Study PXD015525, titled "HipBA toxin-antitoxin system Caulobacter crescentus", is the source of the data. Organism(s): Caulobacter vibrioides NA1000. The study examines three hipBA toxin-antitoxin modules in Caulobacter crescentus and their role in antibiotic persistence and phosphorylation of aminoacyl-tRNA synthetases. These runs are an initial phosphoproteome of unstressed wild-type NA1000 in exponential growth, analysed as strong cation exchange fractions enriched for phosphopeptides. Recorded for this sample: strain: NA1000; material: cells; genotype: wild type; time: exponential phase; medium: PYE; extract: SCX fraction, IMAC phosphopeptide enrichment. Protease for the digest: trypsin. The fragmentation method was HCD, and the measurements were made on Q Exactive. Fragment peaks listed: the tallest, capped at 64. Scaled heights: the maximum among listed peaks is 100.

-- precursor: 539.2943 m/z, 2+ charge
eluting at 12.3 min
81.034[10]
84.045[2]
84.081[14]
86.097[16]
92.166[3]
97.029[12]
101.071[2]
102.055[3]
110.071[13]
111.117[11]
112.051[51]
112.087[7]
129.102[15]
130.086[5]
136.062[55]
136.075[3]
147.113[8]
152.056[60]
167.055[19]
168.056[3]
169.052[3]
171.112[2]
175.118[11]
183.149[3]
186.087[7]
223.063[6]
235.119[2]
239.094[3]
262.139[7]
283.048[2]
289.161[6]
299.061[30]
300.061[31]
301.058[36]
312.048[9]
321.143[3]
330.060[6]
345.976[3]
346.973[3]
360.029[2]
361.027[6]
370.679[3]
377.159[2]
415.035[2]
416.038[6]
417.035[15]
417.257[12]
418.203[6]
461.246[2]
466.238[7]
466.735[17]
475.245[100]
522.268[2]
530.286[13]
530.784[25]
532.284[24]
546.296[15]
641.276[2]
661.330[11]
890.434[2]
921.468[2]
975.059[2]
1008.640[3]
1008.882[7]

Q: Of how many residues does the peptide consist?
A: 8 residues in total.

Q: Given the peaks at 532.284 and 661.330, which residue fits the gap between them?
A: Gap: 129.046 | Match: glutamate (E) | Residue mass: 129.043

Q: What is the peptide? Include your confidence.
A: RLFDENRK (good)

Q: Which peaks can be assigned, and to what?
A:
- immonium E-H2O, 84.045
- immonium K-NH3, 84.081
- immonium L/I, 86.097
- immonium E, 102.055
- immonium R-NH3, 112.087
- y1-H2O, 129.102
- y1-NH3, 130.086
- y1, 147.113
- b3, 417.257
- y7^2, 461.246
- b7^2, 466.238
- p-H2O^2, 530.286
- p-NH3^2, 530.784
- b4, 532.284
- y4, 546.296
- b5, 661.330
- y7, 921.468

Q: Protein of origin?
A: DNA-directed RNA polymerase subunit beta (rpoB, B8GZW7), residues 1034 to 1041.

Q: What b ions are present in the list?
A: b3, b4, b5 and b7.

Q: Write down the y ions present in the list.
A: y1, y4 and y7.